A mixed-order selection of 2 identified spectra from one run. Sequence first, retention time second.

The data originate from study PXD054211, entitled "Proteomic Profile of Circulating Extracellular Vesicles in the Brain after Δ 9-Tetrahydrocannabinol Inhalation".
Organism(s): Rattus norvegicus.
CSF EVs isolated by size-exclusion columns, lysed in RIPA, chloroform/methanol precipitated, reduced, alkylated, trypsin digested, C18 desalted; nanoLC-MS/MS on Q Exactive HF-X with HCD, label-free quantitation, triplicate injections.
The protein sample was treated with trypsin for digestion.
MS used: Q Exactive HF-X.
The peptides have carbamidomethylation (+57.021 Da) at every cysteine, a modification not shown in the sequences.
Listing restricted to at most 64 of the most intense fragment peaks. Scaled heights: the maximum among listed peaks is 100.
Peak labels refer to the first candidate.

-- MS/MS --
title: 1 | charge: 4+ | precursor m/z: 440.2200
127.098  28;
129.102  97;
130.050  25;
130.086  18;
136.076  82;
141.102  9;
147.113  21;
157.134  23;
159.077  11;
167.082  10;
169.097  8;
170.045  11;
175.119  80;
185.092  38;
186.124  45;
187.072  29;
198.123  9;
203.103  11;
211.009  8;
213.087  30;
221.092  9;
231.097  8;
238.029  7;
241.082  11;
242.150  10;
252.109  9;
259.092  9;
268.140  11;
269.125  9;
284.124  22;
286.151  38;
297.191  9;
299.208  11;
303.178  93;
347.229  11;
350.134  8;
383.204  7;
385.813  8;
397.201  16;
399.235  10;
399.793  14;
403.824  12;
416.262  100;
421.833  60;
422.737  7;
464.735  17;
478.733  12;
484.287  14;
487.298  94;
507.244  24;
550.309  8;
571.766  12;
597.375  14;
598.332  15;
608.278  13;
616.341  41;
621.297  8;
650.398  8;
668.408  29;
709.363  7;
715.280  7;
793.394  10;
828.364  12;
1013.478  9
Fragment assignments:
y1 +R: 175.12
y2 +Q: 303.18
y3 +L: 416.26
y4 +A: 487.30
y5 +E: 616.34
b2 +GK: 186.12
b3 +I: 299.21
b6 +GGH: 550.31
b9 +GGE: 793.39
b9^2: 397.20
b10^2 +Y: 478.73
b11 +G: 1013.48
b11^2: 507.24
b12^2 +E: 571.77
y2-NH3: 286.15
y3-NH3: 399.24
y5-H2O: 598.33
b2-NH3: 169.10
b3-H2O^2: 141.10
b5-H2O^2: 198.12
int GE-CO: 159.08
int GE: 187.07
int YG: 221.09
int EE-CO: 231.10
int EE-H2O: 241.08
int LQ: 242.15
int GGH: 252.11
int EE: 259.09
int GEY: 350.13
imm(Y): 136.08
Proposed sequence: GKIGGHGGEYGEEALQR
Confidence: 0.99
Retention time: 37.8 min

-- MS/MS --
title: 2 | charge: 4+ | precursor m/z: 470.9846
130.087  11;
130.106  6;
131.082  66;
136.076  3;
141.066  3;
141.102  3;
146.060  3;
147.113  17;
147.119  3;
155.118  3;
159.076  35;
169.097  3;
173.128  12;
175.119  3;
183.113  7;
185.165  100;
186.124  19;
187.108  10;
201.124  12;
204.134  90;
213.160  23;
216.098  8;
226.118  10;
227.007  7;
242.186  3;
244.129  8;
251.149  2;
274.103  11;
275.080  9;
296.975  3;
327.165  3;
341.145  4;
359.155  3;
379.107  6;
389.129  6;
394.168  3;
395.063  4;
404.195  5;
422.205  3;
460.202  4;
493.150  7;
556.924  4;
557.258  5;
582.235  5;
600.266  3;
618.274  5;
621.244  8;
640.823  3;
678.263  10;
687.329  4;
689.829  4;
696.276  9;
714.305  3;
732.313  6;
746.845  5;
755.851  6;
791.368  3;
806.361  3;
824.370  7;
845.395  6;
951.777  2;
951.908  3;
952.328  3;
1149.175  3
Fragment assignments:
y1 +K: 147.11
y2 +G: 204.13
y3 +W(+31.99): 422.21
y4 +C: 582.24
y5 +N: 696.28
y6 +K: 824.37
y10^2: 640.82
y12^2 +DD: 755.85
y13^2 +A: 791.37
y14^3 +S: 556.92
b2 +VL: 213.16
y1-NH3: 130.09
y2-H2O: 186.12
y2-NH3: 187.11
y3-H2O: 404.20
y11-NH3^2: 689.83
y12-H2O^2: 746.85
a2: 185.17
int SA-CO: 131.08
int SA-H2O: 141.07
int SA: 159.08
int LS-CO: 173.13
int LS-H2O: 183.11
int LS: 201.12
int TN: 216.10
int IK: 242.19
int DK: 244.13
int SAD: 274.10
int NC: 275.08
int DDK: 359.16
int CW(+31.99): 379.11
int SADD: 389.13
int DDKT: 460.20
int NCW(+31.99): 493.15
int KNCW(+31.99): 621.24
y14^3 13C: 557.26
Proposed sequence: VLSADDKTNIKNCW(+31.99)GK
Confidence: 0.90
Retention time: 33.3 min